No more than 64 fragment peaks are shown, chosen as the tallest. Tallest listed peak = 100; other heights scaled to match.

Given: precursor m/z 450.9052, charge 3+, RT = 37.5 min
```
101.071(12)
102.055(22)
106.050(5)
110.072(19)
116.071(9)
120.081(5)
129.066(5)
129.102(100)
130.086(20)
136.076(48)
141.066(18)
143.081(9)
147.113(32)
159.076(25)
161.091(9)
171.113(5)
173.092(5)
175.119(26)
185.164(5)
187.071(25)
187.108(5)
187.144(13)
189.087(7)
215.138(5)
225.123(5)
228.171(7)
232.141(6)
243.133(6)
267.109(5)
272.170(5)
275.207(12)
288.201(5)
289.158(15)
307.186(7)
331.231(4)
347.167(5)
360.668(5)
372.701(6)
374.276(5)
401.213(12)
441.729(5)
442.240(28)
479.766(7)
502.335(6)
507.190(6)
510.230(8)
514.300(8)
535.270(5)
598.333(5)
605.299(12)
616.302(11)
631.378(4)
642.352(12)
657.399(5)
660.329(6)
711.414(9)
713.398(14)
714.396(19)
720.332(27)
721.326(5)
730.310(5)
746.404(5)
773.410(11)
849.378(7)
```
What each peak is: y1 (147.113), y2 (275.207), y3 (374.276), y4 (502.335), y5 (631.378), y6 (746.404), b4 (442.240), b5 (605.299), b6 (720.332), b6++ (360.668), b7 (849.378), y1-H2O (129.102), y1-NH3 (130.086), y5-H2O++ (307.186), imm. Q (101.071), imm. E (102.055), imm. Y (136.076)
Call: LRGDYDEQVKK [very strong, 99%]
Mods: none; Elemental formula: C58H95N17O20; Calculated mass: 1349.6939 Da; Precursor mass error: -0.1 ppm; Backbone bonds with an ion: 7 of 10; Order not shown by the fragments: L1-D4

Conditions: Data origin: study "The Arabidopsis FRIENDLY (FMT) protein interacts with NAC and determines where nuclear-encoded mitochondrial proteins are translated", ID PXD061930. The material is from Arabidopsis thaliana. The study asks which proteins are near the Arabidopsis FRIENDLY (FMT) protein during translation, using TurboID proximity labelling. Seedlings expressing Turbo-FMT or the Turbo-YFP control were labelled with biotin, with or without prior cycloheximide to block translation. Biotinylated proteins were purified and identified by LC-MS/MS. Sample details: material: seedlings; time: 8 days growth, 6 h biotin labelling; medium: liquid medium; extract: streptavidin-purified biotinylated proteins, on-bead trypsin digest. The protein sample was treated with trypsin for digestion. Spectrometer: Q Exactive Plus.